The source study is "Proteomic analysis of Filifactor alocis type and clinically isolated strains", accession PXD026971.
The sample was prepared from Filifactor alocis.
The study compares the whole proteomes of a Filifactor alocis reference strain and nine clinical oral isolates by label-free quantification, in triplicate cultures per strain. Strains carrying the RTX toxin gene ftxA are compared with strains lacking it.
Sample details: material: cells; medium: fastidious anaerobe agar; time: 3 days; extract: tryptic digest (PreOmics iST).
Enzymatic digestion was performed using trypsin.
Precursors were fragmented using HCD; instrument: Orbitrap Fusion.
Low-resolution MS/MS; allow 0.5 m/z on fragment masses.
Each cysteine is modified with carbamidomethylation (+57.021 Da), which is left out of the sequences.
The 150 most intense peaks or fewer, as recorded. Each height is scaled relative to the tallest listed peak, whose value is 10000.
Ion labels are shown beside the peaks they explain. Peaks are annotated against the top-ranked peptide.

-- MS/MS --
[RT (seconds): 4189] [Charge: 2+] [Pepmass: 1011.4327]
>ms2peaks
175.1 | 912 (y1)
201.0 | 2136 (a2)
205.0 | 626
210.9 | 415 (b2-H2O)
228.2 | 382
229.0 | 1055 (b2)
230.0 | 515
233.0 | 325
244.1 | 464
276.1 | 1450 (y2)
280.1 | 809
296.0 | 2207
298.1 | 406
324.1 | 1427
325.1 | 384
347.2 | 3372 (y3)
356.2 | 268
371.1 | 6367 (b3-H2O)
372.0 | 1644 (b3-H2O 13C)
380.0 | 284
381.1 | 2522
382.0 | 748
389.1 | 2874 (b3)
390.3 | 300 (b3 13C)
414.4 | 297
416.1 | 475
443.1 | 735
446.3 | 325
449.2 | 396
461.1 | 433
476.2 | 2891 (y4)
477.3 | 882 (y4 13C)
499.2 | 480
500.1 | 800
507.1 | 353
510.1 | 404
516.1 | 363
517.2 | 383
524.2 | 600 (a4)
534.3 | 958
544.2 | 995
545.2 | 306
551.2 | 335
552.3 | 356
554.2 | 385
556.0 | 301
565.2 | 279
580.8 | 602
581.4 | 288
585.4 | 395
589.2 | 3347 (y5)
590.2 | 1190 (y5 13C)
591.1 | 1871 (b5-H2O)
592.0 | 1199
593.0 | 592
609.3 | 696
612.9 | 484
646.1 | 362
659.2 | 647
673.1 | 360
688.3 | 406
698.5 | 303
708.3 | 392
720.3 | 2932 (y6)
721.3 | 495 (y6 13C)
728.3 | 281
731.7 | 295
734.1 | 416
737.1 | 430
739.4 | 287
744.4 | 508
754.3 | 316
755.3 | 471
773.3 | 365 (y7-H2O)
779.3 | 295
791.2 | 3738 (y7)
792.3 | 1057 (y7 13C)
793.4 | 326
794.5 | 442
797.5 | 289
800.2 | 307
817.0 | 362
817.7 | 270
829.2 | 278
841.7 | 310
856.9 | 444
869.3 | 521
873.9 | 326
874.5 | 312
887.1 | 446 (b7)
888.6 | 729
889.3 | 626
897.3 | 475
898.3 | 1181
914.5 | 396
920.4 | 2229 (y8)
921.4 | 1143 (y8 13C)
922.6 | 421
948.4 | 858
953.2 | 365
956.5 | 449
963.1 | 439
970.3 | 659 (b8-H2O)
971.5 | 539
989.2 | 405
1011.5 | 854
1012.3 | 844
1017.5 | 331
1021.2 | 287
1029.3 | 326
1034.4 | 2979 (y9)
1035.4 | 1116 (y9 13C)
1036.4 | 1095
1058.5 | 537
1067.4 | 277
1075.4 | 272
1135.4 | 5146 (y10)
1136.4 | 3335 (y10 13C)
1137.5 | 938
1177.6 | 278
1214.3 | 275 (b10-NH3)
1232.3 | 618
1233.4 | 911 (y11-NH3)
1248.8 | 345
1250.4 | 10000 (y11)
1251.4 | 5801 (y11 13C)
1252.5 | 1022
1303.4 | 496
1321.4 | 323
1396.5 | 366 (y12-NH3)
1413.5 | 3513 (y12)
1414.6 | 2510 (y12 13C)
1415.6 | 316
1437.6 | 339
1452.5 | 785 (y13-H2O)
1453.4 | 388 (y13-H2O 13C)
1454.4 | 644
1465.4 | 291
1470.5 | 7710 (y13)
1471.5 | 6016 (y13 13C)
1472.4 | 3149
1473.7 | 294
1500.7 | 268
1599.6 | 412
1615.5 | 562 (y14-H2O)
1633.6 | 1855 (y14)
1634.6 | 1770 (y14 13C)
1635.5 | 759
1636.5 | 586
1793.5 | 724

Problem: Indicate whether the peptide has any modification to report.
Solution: No.

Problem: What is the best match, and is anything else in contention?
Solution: EVCYGYDTNEAMLEATR
Estimated confidence: 0.99

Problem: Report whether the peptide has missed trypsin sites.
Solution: No site was missed.

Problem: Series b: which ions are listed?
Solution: b2, b3 and b7.